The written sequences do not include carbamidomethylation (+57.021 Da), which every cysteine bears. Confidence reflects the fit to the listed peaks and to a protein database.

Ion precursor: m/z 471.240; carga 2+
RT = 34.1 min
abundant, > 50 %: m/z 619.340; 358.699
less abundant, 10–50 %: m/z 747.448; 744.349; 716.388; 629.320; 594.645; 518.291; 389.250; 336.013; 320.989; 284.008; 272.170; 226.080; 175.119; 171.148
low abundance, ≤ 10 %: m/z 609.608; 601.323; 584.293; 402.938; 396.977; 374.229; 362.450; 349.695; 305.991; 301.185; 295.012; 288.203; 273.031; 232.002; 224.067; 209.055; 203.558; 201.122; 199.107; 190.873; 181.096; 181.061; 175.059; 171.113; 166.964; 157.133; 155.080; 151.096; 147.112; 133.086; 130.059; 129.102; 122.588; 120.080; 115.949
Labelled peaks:
* 358.699 = y6++
* 619.340 = y5+
* 518.291 = y4+
* 389.250 = y3+
* 716.388 = y6+
* 175.119 = y1+
* 226.080 = b2+
* 601.323 = y5-H2O+
* 199.107 = int(PT)
* 349.695 = y6-H2O++
* 171.113 = int(PT-CO)
* 181.096 = int(PT-H2O)
* 209.055 = b2-NH3+
* 288.203 = y2+
Candidates: {"(-17.03)-QNPTETLR": "fairly high, 90%"}
Modified residues: cyclisation to pyroglutamate on the N-terminus | Elemental formula: C39H64N12O15 | Monoisotopic mass: 940.4614 Da | Explained intensity: 50% | Protein: Serine/threonine-protein phosphatase 4 regulatory subunit 4 (PPP4R4, Q6NUP7) | Location: 84-91 | Organism: Homo sapiens | Order not shown by the fragments: Q1-N2

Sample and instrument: The sample material stems from Homo sapiens. Enzymatic digestion was performed using trypsin. Precursors were fragmented using HCD.